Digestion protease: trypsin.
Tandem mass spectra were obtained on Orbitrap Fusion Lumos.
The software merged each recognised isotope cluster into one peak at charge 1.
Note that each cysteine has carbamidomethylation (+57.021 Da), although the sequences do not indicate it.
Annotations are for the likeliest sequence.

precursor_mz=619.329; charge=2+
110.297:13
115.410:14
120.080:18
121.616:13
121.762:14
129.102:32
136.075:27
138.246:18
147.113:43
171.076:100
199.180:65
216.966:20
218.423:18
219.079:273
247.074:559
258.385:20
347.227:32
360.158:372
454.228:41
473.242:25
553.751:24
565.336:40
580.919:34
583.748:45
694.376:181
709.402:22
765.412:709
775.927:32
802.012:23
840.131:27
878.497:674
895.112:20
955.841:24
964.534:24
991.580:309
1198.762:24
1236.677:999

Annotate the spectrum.
y1: 147.113
y3: 347.227
y5: 565.336
y6: 694.376
y7: 765.412
y8: 878.497
y9: 991.580
b2: 247.074
b3: 360.158
b4: 473.242
y1-H2O: 129.102
a2: 219.079
imm(F): 120.080

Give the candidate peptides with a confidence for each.
DMLLAEAFSLK
Match probability: 0.99